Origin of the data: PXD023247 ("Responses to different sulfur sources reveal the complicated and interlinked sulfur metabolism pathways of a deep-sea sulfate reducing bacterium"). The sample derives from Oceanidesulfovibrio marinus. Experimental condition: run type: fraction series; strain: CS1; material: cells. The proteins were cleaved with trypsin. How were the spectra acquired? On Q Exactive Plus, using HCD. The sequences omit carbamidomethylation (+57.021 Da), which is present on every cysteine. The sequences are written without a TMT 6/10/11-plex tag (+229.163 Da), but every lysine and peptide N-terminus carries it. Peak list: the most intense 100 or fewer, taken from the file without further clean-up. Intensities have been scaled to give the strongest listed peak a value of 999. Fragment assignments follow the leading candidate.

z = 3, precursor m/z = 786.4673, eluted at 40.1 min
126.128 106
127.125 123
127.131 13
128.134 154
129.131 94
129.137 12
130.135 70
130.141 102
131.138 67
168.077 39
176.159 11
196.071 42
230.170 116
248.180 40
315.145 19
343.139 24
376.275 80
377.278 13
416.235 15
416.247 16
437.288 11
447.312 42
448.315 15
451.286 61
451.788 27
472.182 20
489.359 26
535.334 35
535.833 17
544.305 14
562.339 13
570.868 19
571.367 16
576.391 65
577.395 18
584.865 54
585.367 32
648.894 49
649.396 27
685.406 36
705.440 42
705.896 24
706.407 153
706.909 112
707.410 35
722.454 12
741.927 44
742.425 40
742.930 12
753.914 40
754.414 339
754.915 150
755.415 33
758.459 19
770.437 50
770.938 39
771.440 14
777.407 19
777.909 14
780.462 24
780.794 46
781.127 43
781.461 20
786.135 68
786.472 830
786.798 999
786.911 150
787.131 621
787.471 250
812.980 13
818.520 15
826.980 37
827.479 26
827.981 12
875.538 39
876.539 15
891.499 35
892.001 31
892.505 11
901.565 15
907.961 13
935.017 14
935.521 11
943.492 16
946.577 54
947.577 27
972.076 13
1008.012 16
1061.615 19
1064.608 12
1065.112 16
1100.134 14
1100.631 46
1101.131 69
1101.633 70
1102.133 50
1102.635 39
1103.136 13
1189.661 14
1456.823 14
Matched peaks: 128.134 is tag reporter; 706.407 is b8++; 127.125 is tag reporter; 230.170 is cleaved tag; 706.909 is b8++ isotope; 126.128 is tag reporter; 130.141 is tag reporter; 129.131 is tag reporter; 376.275 is y1+; 130.135 is tag reporter; 131.138 is tag reporter; 576.391 is y3+; 451.286 is b3++; 584.865 is b6++; 946.577 is y7+; 770.437 is b10++; 648.894 is b7++; 780.794 is parent-NH3+++; 741.927 is b9++; 781.127 is parent-NH3+++ isotope; 705.440 is y4+; 742.425 is b9++ isotope; 875.538 is y6+; 770.938 is b10++ isotope; 826.980 is b11++; 535.334 is b5++; 707.410 is b8++ 2nd isotope; 891.499 is b12++; 585.367 is b6++ isotope; 892.001 is b12++ isotope; 947.577 is y7+ isotope; 451.788 is b3++ isotope; 649.396 is b7++ isotope; 489.359 is y2+; 827.479 is b11++ isotope; 780.462 is parent-H2O+++; 781.461 is parent-NH3+++ 2nd isotope; 577.395 is y3+ isotope; 535.833 is b5++ isotope; 416.247 is b1+; 901.565 is b3+; 876.539 is y6+ isotope; 818.520 is y5+; 544.305 is b2+; 1189.661 is y9+; 1456.823 is y12+; 771.440 is b10++ 2nd isotope; 935.017 is b13++; 127.131 is tag reporter; 377.278 is y1+ isotope; 742.930 is b9++ 2nd isotope; 827.981 is b11++ 2nd isotope; 129.137 is tag reporter; 935.521 is b13++ isotope; 892.505 is b12++ 2nd isotope
Possible peptides:
1. WQKPAVQDAGLESLK (prob. 99%)
Molecular formula: C99[13C]12H180N23[15N]3O29
Precursor mass error: +3.3 ppm
Intensity explained: 36%
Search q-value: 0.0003
Protein match: Phosphoribosylformylglycinamidine synthase subunit PurL (purL, A0ABX6NF98)
Protein's organism: Oceanidesulfovibrio marinus
Measured neutral mass: 2356.380 Da
Residues the ladder does not order: P4-A5